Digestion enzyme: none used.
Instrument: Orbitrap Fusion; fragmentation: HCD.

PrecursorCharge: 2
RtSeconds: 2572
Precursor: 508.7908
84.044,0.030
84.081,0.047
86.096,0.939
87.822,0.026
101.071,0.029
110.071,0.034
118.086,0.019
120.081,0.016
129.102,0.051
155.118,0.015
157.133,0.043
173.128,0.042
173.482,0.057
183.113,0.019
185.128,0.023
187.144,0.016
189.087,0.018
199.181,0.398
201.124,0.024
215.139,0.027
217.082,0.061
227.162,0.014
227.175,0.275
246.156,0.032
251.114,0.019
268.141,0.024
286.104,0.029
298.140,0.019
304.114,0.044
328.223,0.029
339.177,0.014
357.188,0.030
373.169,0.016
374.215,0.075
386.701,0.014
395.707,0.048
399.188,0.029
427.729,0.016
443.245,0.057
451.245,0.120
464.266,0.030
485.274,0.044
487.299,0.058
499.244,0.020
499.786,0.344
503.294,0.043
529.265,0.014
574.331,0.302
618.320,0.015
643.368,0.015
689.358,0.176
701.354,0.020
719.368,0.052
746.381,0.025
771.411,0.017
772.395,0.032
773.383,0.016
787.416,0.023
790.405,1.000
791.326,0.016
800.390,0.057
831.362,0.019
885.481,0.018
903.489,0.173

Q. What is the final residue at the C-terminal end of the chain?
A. Alanine, written A.

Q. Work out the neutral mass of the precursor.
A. Result 1015.567 Da; calc: (m/z − 1.00728) × 2.

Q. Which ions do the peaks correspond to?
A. 246.156 (y2 +RA); 374.215 (y3 +Q); 487.299 (y4 +I); 574.331 (y5 +S); 689.358 (y6 +D); 790.405 (y7 +T); 395.707 (y7 2+); 903.489 (y8 +L); 227.175 (b2 +IL); 328.223 (b3 +T); 443.245 (b4 +D); 643.368 (b6 +SI); 464.266 (b8 2+ +QR); 357.188 (y3-NH3); 772.395 (y7-H2O); 773.383 (y7-NH3); 386.701 (y7-H2O 2+); 885.481 (y8-H2O); 199.181 (a2); 499.786 (precursor-H2O 2+); 173.128 (int. SI-CO); 183.113 (int. SI-H2O); 187.144 (int. LT-CO); 189.087 (int. TD-CO); 201.124 (int. SI); 215.139 (int. LT); 217.082 (int. TD); 286.104 (int. TDS-H2O); 304.114 (int. TDS); 84.044 (imm Q-NH3); 86.096 (imm L/I); 101.071 (imm Q)

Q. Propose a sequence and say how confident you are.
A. ILTDSIQRA, firm, 99%

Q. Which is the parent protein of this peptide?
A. Endoplasmic reticulum metallopeptidase 1 (ERMP1, Q7Z2K6), residues 363 to 371.

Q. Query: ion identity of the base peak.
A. The ion at m/z 790.405 is y7, corresponding to the last 7 residues (TDSIQRA), charge 1+.